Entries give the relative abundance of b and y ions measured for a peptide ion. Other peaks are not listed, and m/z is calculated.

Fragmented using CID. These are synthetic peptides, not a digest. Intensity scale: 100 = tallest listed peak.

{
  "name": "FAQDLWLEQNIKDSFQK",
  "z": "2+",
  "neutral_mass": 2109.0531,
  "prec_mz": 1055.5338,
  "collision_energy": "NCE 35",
  "x": [347.171, 422.240, 462.198, 490.264, 509.272, 554.293, 575.282, 618.815, 624.299, 675.357, 752.394, 761.362, 768.396, 801.402, 824.938, 844.918, 865.478, 874.446, 882.452, 918.452, 946.481, 979.521, 982.000, 982.481, 1003.488, 1107.579, 1131.547, 1236.622, 1245.590, 1349.706, 1358.674, 1486.769, 1535.785, 1601.796, 1648.869, 1688.828, 1763.896, 1835.896, 1963.955],
  "rel_int": [2.3, 5.5, 9.8, 0.5, 35.4, 0.7, 12.0, 0.6, 38.9, 7.9, 47.3, 18.8, 9.0, 2.7, 51.7, 2.7, 17.3, 23.8, 21.9, 3.3, 19.4, 45.7, 8.8, 16.0, 16.7, 36.4, 12.2, 92.5, 9.7, 100.0, 31.1, 4.0, 67.7, 38.6, 12.6, 7.7, 6.0, 12.3, 2.2],
  "assignment": ["b(3)", "y(3)", "b(4)", "y(8)^2", "y(4)", "y(9)^2", "b(5)", "y(10)^2", "y(5)", "y(11)^2", "y(6)", "b(6)", "y(12)^2", "b(13)^2", "y(13)^2", "b(14)^2", "y(7)", "b(7)", "y(14)^2", "b(15)^2", "y(15)^2", "y(8)", "y(16)^2", "b(16)^2", "b(8)", "y(9)", "b(9)", "y(10)", "b(10)", "y(11)", "b(11)", "b(12)", "y(12)", "b(13)", "y(13)", "b(14)", "y(14)", "b(15)", "b(16)"]
}

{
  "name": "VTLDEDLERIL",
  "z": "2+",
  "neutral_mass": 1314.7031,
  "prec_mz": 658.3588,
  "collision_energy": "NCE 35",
  "x": [201.123, 245.186, 314.207, 322.211, 401.287, 429.234, 444.245, 501.759, 530.330, 536.269, 558.277, 558.301, 592.812, 608.825, 643.414, 673.304, 758.441, 786.388, 887.483, 915.431, 1002.510, 1071.532, 1115.594, 1184.616, 1216.642],
  "rel_int": [3.8, 14.6, 1.7, 0.6, 32.1, 7.7, 2.3, 1.6, 27.3, 100.0, 41.6, 41.6, 62.4, 19.8, 15.1, 6.5, 22.7, 9.1, 20.5, 14.1, 25.7, 64.6, 24.6, 4.5, 3.2],
  "assignment": ["b(2)", "y(2)", "b(3)", "y(5)^2", "y(3)", "b(4)", "y(7)^2", "y(8)^2", "y(4)", "b(9)^2", "b(5)", "y(9)^2", "b(10)^2", "y(10)^2", "y(5)", "b(6)", "y(6)", "b(7)", "y(7)", "b(8)", "y(8)", "b(9)", "y(9)", "b(10)", "y(10)"]
}

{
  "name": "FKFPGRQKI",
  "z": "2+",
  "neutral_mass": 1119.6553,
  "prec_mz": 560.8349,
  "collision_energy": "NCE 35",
  "x": [260.197, 276.171, 301.193, 349.719, 367.211, 388.255, 423.239, 423.253, 431.240, 487.301, 495.288, 520.292, 544.357, 577.313, 601.378, 698.431, 733.414, 845.499, 861.473, 973.594, 989.568],
  "rel_int": [1.5, 38.2, 0.7, 2.3, 0.3, 0.8, 68.4, 68.4, 0.7, 9.8, 32.4, 1.5, 4.8, 0.2, 3.3, 100.0, 2.4, 69.4, 1.7, 0.2, 0.4],
  "assignment": ["y(2)", "b(2)", "y(5)^2", "y(6)^2", "b(6)^2", "y(3)", "b(3)", "y(7)^2", "b(7)^2", "y(8)^2", "b(8)^2", "b(4)", "y(4)", "b(5)", "y(5)", "y(6)", "b(6)", "y(7)", "b(7)", "y(8)", "b(8)"]
}

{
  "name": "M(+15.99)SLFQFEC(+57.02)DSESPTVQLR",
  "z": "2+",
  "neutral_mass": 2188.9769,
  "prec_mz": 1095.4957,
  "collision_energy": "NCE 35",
  "x": [348.159, 416.262, 495.227, 508.772, 515.330, 566.286, 616.378, 623.286, 646.301, 713.430, 770.354, 784.357, 800.462, 848.386, 899.397, 921.920, 929.505, 978.462, 1016.537, 1059.427, 1131.564, 1174.454, 1261.486, 1291.595, 1390.529, 1420.637, 1477.561, 1567.706, 1574.614, 1675.661, 1695.764, 1774.730, 1842.833, 1902.788],
  "rel_int": [4.6, 35.3, 5.0, 0.6, 10.1, 1.6, 5.2, 4.4, 0.7, 100.0, 11.5, 2.6, 85.8, 9.4, 14.3, 8.9, 19.9, 10.2, 26.0, 14.9, 19.1, 15.4, 11.3, 40.4, 25.4, 26.4, 27.6, 30.4, 0.6, 4.5, 15.2, 20.3, 7.6, 3.7],
  "assignment": ["b(3)", "y(3)", "b(4)", "y(9)^2", "y(4)", "y(10)^2", "y(5)", "b(5)", "y(11)^2", "y(6)", "b(6)", "y(13)^2", "y(7)", "y(14)^2", "b(7)", "y(15)^2", "y(8)", "y(16)^2", "y(9)", "b(8)", "y(10)", "b(9)", "b(10)", "y(11)", "b(11)", "y(12)", "b(12)", "y(13)", "b(13)", "b(14)", "y(14)", "b(15)", "y(15)", "b(16)"]
}

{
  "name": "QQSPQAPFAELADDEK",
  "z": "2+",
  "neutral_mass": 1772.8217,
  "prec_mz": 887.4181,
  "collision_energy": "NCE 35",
  "x": [257.124, 276.155, 344.156, 391.182, 441.209, 506.209, 567.769, 569.268, 577.246, 603.288, 640.305, 667.317, 690.330, 715.844, 737.358, 759.360, 819.373, 823.389, 890.410, 955.463, 1037.479, 1084.506, 1134.531, 1197.590, 1205.568, 1268.627, 1333.627, 1383.654, 1430.680, 1498.681, 1517.712, 1627.724, 1645.770],
  "rel_int": [0.9, 2.5, 3.0, 4.6, 2.1, 6.9, 0.2, 0.5, 12.2, 0.5, 4.1, 0.4, 13.4, 42.9, 0.3, 18.3, 8.2, 1.5, 0.5, 1.1, 1.7, 1.9, 100.0, 2.0, 21.8, 1.5, 1.3, 2.0, 18.9, 2.5, 10.6, 0.9, 0.1],
  "assignment": ["b(2)", "y(2)", "b(3)", "y(3)", "b(4)", "y(4)", "y(10)^2", "b(5)", "y(5)", "y(11)^2", "b(6)", "y(12)^2", "y(6)", "y(13)^2", "b(7)", "y(14)^2", "y(7)", "y(15)^2", "y(8)", "b(9)", "y(9)", "b(10)", "y(10)", "b(11)", "y(11)", "b(12)", "y(12)", "b(13)", "y(13)", "b(14)", "y(14)", "b(15)", "y(15)"]
}

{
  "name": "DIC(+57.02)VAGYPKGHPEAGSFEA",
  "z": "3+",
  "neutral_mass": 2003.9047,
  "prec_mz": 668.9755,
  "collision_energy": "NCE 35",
  "x": [219.098, 229.118, 366.166, 389.149, 453.198, 488.217, 501.220, 510.219, 531.258, 559.254, 565.267, 581.257, 599.787, 616.276, 648.314, 695.325, 710.299, 723.836, 748.354, 759.355, 776.864, 779.339, 807.352, 808.889, 820.380, 876.392, 888.904, 893.914, 944.411, 945.446, 958.436, 1001.432, 1004.487, 1061.508, 1129.527, 1198.567],
  "rel_int": [1.5, 3.7, 2.3, 6.8, 3.3, 8.1, 4.3, 5.1, 3.9, 15.7, 4.4, 9.6, 5.7, 28.9, 20.7, 24.3, 6.2, 16.7, 4.6, 27.8, 7.7, 11.2, 7.5, 8.8, 15.6, 5.5, 35.3, 68.2, 2.6, 2.3, 100.0, 1.2, 1.6, 1.0, 0.1, 0.6],
  "assignment": ["y(2)", "b(2)", "y(3)", "b(3)", "y(4)", "b(4)", "y(10)^2", "y(5)", "b(10)^2", "b(5)", "y(11)^2", "y(6)", "b(11)^2", "b(6)", "b(12)^2", "y(13)^2", "y(7)", "y(14)^2", "b(14)^2", "y(15)^2", "b(15)^2", "b(7)", "y(8)", "y(16)^2", "b(16)^2", "b(8)", "y(17)^2", "b(17)^2", "y(9)", "y(18)^2", "b(18)^2", "y(10)", "b(9)", "b(10)", "y(11)", "b(11)"]
}

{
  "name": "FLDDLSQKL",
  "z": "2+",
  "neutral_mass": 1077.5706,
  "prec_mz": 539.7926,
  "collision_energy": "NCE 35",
  "x": [238.147, 260.197, 261.160, 294.689, 352.203, 376.187, 388.255, 409.716, 466.258, 474.245, 475.287, 491.214, 588.372, 604.298, 691.330, 703.398, 818.425, 819.388, 931.509, 947.483],
  "rel_int": [0.1, 7.8, 25.0, 0.1, 0.1, 10.5, 3.3, 0.7, 1.8, 10.9, 27.0, 10.6, 9.3, 15.8, 3.7, 14.3, 100.0, 46.4, 5.0, 12.7],
  "assignment": ["y(4)^2", "y(2)", "b(2)", "y(5)^2", "y(6)^2", "b(3)", "y(3)", "y(7)^2", "y(8)^2", "b(8)^2", "y(4)", "b(4)", "y(5)", "b(5)", "b(6)", "y(6)", "y(7)", "b(7)", "y(8)", "b(8)"]
}

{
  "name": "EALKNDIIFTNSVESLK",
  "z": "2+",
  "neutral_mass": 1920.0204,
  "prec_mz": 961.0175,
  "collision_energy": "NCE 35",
  "x": [314.171, 347.229, 439.235, 442.266, 449.256, 476.271, 522.790, 556.309, 569.311, 573.314, 575.340, 630.335, 662.372, 671.336, 683.367, 723.385, 740.388, 776.415, 784.420, 787.907, 804.436, 831.423, 860.978, 877.463, 887.965, 896.496, 897.504, 1024.531, 1044.572, 1137.615, 1145.620, 1250.699, 1259.663, 1346.695, 1365.726, 1445.763, 1479.769, 1574.806, 1607.864, 1661.838, 1720.948, 1774.922, 1791.985],
  "rel_int": [1.5, 6.0, 1.7, 1.6, 0.5, 7.6, 0.5, 6.0, 1.4, 0.9, 4.5, 0.2, 9.5, 12.2, 0.9, 2.5, 1.5, 15.5, 14.5, 1.5, 36.3, 5.7, 17.9, 42.5, 5.2, 30.1, 41.1, 100.0, 13.0, 85.4, 7.0, 39.5, 4.8, 1.8, 27.0, 6.9, 59.7, 6.5, 5.4, 3.7, 0.7, 2.8, 0.3],
  "assignment": ["b(3)", "y(3)", "y(8)^2", "b(4)", "b(8)^2", "y(4)", "b(9)^2", "b(5)", "y(10)^2", "b(10)^2", "y(5)", "b(11)^2", "y(6)", "b(6)", "y(12)^2", "b(13)^2", "y(13)^2", "y(7)", "b(7)", "b(14)^2", "y(14)^2", "b(15)^2", "y(15)^2", "y(8)", "b(16)^2", "y(16)^2", "b(8)", "y(9)", "b(9)", "y(10)", "b(10)", "y(11)", "b(11)", "b(12)", "y(12)", "b(13)", "y(13)", "b(14)", "y(14)", "b(15)", "y(15)", "b(16)", "y(16)"]
}

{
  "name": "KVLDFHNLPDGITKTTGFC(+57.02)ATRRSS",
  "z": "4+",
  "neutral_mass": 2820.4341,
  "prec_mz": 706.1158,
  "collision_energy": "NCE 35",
  "x": [226.461, 228.171, 228.644, 253.146, 279.805, 302.179, 323.184, 328.828, 339.188, 341.255, 349.183, 355.534, 370.708, 381.517, 393.877, 415.200, 419.203, 427.730, 450.579, 456.282, 457.898, 484.261, 484.272, 491.581, 492.738, 505.284, 521.248, 526.959, 529.275, 532.798, 548.283, 571.772, 586.625, 590.311, 594.325, 603.350, 606.332, 613.332, 618.976, 622.296, 656.670, 675.364, 677.369, 686.344, 694.685, 715.698, 725.888, 736.867, 739.377, 740.371, 740.409, 789.936, 793.409, 821.920, 827.736, 837.400, 840.459, 854.452, 879.434, 890.983, 898.454, 906.138, 919.494, 927.960, 967.536, 984.468, 984.502, 993.028, 1041.523, 1064.589, 1108.562, 1142.537, 1179.616, 1183.587, 1236.637, 1237.136, 1243.585, 1297.643, 1349.721, 1371.680, 1450.769],
  "rel_int": [0.5, 1.0, 1.0, 0.6, 0.3, 0.2, 1.0, 0.5, 0.7, 1.7, 0.3, 1.5, 2.6, 1.0, 0.6, 1.3, 7.1, 11.8, 1.0, 6.0, 1.6, 13.6, 13.6, 2.0, 1.0, 1.3, 1.8, 1.4, 1.7, 1.6, 21.4, 4.6, 3.9, 4.9, 2.8, 5.3, 3.2, 8.3, 40.1, 17.0, 18.6, 14.2, 17.3, 11.9, 15.3, 1.0, 1.9, 19.1, 2.7, 16.5, 16.5, 34.5, 2.4, 16.2, 5.0, 2.7, 5.9, 4.5, 14.6, 1.8, 31.8, 8.9, 12.5, 100.0, 11.4, 11.0, 11.0, 2.0, 13.7, 1.1, 0.6, 0.3, 3.1, 0.2, 0.4, 0.4, 0.2, 0.5, 0.8, 0.1, 0.1],
  "assignment": ["y(6)^3", "b(2)", "b(4)^2", "y(4)^2", "y(7)^3", "b(5)^2", "b(8)^3", "y(8)^3", "y(6)^2", "b(3)", "y(3)", "b(9)^3", "b(6)^2", "y(10)^3", "b(10)^3", "y(11)^3", "y(7)^2", "b(7)^2", "b(12)^3", "b(4)", "y(12)^3", "b(13)^3", "b(8)^2", "y(13)^3", "y(8)^2", "y(4)", "y(9)^2", "b(14)^3", "y(14)^3", "b(9)^2", "y(15)^3", "y(10)^2", "y(16)^3", "b(10)^2", "b(16)^3", "b(5)", "y(5)", "b(17)^3", "y(17)^3", "y(11)^2", "y(18)^3", "b(12)^2", "y(6)", "y(12)^2", "y(19)^3", "b(19)^3", "b(13)^2", "y(13)^2", "b(20)^3", "y(20)^3", "b(6)", "b(14)^2", "y(14)^2", "y(15)^2", "y(22)^3", "y(7)", "b(15)^2", "b(7)", "y(16)^2", "b(16)^2", "y(24)^3", "b(24)^3", "b(17)^2", "y(17)^2", "b(8)", "y(8)", "y(18)^2", "b(18)^2", "y(19)^2", "b(9)", "b(20)^2", "y(10)", "b(10)", "y(21)^2", "b(11)", "b(22)^2", "y(11)", "y(23)^2", "b(12)", "y(12)", "b(13)"]
}

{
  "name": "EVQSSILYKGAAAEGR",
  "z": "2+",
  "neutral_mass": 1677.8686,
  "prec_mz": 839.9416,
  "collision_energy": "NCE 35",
  "x": [357.177, 361.183, 380.209, 432.220, 444.209, 503.257, 518.283, 524.787, 531.241, 553.298, 574.294, 618.341, 624.335, 631.316, 644.325, 659.854, 661.857, 724.375, 725.886, 752.886, 757.409, 759.411, 775.420, 920.472, 922.474, 1035.558, 1048.567, 1105.589, 1148.642, 1176.626, 1235.674, 1247.663, 1318.700, 1322.706, 1447.743, 1450.765, 1504.764],
  "rel_int": [3.4, 4.1, 0.8, 8.3, 2.5, 14.8, 1.2, 0.1, 2.0, 0.3, 13.0, 2.6, 0.5, 100.0, 6.2, 0.4, 13.7, 1.3, 32.4, 0.3, 14.3, 65.9, 19.0, 8.7, 82.7, 85.8, 2.1, 4.0, 26.0, 7.0, 14.1, 2.5, 2.2, 17.3, 7.1, 2.7, 0.2],
  "assignment": ["b(3)", "y(3)", "y(8)^2", "y(4)", "b(4)", "y(5)", "y(10)^2", "b(9)^2", "b(5)", "b(10)^2", "y(6)", "y(12)^2", "b(12)^2", "y(7)", "b(6)", "b(13)^2", "y(13)^2", "b(14)^2", "y(14)^2", "b(15)^2", "b(7)", "y(8)", "y(15)^2", "b(8)", "y(9)", "y(10)", "b(9)", "b(10)", "y(11)", "b(11)", "y(12)", "b(12)", "b(13)", "y(13)", "b(14)", "y(14)", "b(15)"]
}

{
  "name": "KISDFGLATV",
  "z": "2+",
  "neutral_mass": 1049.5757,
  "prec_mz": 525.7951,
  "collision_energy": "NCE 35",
  "x": [219.134, 242.186, 290.171, 296.160, 329.218, 381.213, 403.255, 416.732, 444.245, 460.277, 467.256, 591.314, 607.345, 648.335, 722.372, 761.419, 809.404, 832.456, 922.488, 933.504],
  "rel_int": [33.2, 3.1, 17.6, 0.1, 5.1, 1.2, 2.0, 8.1, 23.8, 11.1, 100.0, 17.3, 10.8, 4.0, 5.7, 54.3, 7.5, 73.6, 0.4, 42.3],
  "assignment": ["y(2)", "b(2)", "y(3)", "b(5)^2", "b(3)", "b(7)^2", "y(4)", "b(8)^2", "b(4)", "y(5)", "b(9)^2", "b(5)", "y(6)", "b(6)", "y(7)", "b(7)", "y(8)", "b(8)", "y(9)", "b(9)"]
}

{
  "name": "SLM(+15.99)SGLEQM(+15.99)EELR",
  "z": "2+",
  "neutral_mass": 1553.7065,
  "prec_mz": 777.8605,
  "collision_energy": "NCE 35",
  "x": [288.203, 348.159, 411.195, 417.246, 435.191, 492.212, 532.258, 546.288, 560.769, 604.285, 605.296, 677.802, 693.324, 734.339, 734.345, 821.382, 862.398, 950.425, 1009.433, 1063.509, 1120.530, 1138.475, 1207.562, 1267.518, 1354.598, 1380.602],
  "rel_int": [11.3, 5.9, 0.9, 13.9, 3.8, 4.1, 0.5, 16.8, 3.2, 2.1, 14.5, 100.0, 23.9, 19.6, 19.6, 47.8, 6.9, 75.0, 8.7, 20.7, 32.8, 8.5, 58.3, 11.0, 3.4, 11.9],
  "assignment": ["y(2)", "b(3)", "y(6)^2", "y(3)", "b(4)", "b(5)", "y(8)^2", "y(4)", "y(9)^2", "y(10)^2", "b(6)", "y(11)^2", "y(5)", "b(7)", "y(12)^2", "y(6)", "b(8)", "y(7)", "b(9)", "y(8)", "y(9)", "b(10)", "y(10)", "b(11)", "y(11)", "b(12)"]
}

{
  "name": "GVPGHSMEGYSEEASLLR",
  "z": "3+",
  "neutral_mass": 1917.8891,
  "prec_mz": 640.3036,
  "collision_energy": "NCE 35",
  "x": [201.147, 254.150, 268.135, 280.182, 288.203, 311.171, 398.176, 401.287, 409.224, 448.230, 452.740, 488.319, 508.219, 534.272, 535.262, 551.735, 559.356, 562.783, 616.256, 627.304, 680.777, 688.399, 692.824, 716.296, 736.340, 759.812, 795.345, 816.354, 817.441, 852.367, 872.896, 881.907, 904.473, 1015.430, 1067.537, 1102.462, 1124.558, 1231.505],
  "rel_int": [1.7, 1.3, 0.5, 0.3, 7.7, 2.1, 3.9, 11.0, 3.1, 3.8, 6.0, 28.7, 16.2, 6.1, 3.6, 14.0, 35.7, 6.3, 20.0, 10.2, 23.5, 24.2, 5.4, 32.4, 18.8, 12.3, 7.1, 8.4, 17.0, 100.0, 28.0, 53.4, 12.0, 9.0, 2.6, 2.1, 2.5, 1.6],
  "assignment": ["y(3)^2", "b(3)", "b(6)^2", "y(5)^2", "y(2)", "b(4)", "b(8)^2", "y(3)", "y(7)^2", "b(5)", "y(8)^2", "y(4)", "b(10)^2", "y(9)^2", "b(6)", "b(11)^2", "y(5)", "y(10)^2", "b(12)^2", "y(11)^2", "b(13)^2", "y(6)", "y(12)^2", "b(14)^2", "y(13)^2", "b(15)^2", "b(8)", "b(16)^2", "y(7)", "b(9)", "b(17)^2", "y(16)^2", "y(8)", "b(10)", "y(9)", "b(11)", "y(10)", "b(12)"]
}

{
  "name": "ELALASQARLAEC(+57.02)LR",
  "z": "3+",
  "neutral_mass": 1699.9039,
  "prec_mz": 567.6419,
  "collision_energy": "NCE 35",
  "x": [175.119, 243.134, 288.203, 289.142, 314.171, 324.660, 381.202, 427.255, 448.234, 459.253, 470.764, 494.771, 498.292, 558.801, 562.825, 577.276, 585.324, 602.317, 627.346, 637.835, 648.313, 694.377, 707.361, 729.896, 761.397, 784.420, 786.438, 917.499, 940.521, 988.536, 1116.594],
  "rel_int": [6.8, 15.0, 4.1, 2.1, 5.4, 3.3, 33.5, 8.5, 11.0, 12.1, 8.1, 26.0, 5.7, 90.6, 0.9, 28.4, 7.6, 99.7, 5.9, 100.0, 13.4, 32.9, 1.5, 49.6, 8.3, 21.0, 7.5, 2.3, 0.5, 4.8, 1.3],
  "assignment": ["y(1)", "b(2)", "y(2)", "y(4)^2", "b(3)", "y(5)^2", "y(6)^2", "b(4)", "y(3)", "y(7)^2", "b(9)^2", "y(8)^2", "b(5)", "y(9)^2", "b(11)^2", "y(4)", "b(6)", "y(10)^2", "b(12)^2", "y(11)^2", "y(5)", "y(12)^2", "b(13)^2", "y(13)^2", "y(6)", "b(8)", "y(14)^2", "y(7)", "b(9)", "y(8)", "y(9)"]
}